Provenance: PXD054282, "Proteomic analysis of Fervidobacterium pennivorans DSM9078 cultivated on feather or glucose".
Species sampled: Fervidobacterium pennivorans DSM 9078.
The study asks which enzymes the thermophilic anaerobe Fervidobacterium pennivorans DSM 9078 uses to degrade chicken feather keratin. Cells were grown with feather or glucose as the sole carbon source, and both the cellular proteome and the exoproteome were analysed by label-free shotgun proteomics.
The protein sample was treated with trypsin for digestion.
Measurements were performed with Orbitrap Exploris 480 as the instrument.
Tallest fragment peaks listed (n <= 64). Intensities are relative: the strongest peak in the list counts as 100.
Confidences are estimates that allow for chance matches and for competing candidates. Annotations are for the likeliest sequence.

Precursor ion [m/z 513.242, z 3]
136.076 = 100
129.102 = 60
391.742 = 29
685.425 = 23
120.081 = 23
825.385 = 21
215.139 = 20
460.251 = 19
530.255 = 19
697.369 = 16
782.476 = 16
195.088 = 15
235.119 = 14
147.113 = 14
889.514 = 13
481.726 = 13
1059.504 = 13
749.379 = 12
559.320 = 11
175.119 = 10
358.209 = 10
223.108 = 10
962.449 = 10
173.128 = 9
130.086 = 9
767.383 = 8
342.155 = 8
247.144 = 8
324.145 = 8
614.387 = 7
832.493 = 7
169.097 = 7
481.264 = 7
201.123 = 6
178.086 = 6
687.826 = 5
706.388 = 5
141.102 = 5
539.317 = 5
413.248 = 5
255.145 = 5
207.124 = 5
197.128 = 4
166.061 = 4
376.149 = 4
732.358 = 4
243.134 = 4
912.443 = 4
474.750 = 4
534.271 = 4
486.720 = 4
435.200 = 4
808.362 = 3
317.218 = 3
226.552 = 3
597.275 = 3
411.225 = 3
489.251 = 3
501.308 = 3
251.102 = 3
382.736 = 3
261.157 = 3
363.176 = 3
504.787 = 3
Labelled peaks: {"136.076": "imm Y", "175.119": "y1", "223.108": "a2", "251.102": "b2", "363.176": "int PHQ", "435.200": "y3", "481.726": "y7²⁺", "530.255": "y8²⁺", "534.271": "y4", "687.826": "y11²⁺", "808.362": "y6-NH3", "825.385": "y6", "962.449": "y7", "1059.504": "y8"}
Match: YSDLPHQYVMER
Estimated probability: 0.99
Also possible: none in contention
PTMs: none
Cleavages seen: 8 of 11
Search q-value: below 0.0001
Source protein: GTPase (Ferpe_0985, H9UC52)
Location: 86-97
Species: Fervidobacterium pennivorans
Order not fixed by the main ion series: D3-L4, Q7-Y8, M10-E11